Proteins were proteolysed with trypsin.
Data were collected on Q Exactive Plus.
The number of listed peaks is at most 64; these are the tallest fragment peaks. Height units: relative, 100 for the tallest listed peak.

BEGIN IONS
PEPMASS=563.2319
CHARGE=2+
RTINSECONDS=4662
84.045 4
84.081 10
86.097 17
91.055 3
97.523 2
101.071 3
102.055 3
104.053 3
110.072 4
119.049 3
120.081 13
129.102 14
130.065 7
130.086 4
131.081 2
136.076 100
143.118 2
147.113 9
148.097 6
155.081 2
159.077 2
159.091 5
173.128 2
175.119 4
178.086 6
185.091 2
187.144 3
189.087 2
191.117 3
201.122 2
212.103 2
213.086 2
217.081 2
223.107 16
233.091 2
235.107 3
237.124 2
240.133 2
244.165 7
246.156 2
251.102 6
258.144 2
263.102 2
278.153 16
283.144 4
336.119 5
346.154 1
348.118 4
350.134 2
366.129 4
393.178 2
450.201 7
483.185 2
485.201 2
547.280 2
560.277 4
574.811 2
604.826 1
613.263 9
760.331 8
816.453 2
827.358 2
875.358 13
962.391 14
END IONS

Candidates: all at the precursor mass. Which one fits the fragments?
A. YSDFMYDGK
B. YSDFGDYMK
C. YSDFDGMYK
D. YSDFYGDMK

The answer is YSDFYGDMK, option D. A count of matched b and y ions gives 7 for A, 8 for B, 7 for C and 10 for D.

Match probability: 0.99
Ion assignments:
84.081	Imm-K-NH3
104.053	Imm-M
120.081	Imm-F
129.102	y1-H2O
130.086	y1-NH3
136.076	Imm-Y
147.113	y1
223.107	a2
233.091	b2-H2O
235.107	int. DF-CO
251.102	b2
263.102	int. DF
278.153	y2
336.119	int. YGD
348.118	b3-H2O
350.134	int. SDF
366.129	b3
393.178	y3
450.201	y4
483.185	int. DFYG
613.263	y5
760.331	y6
875.358	y7
962.391	y8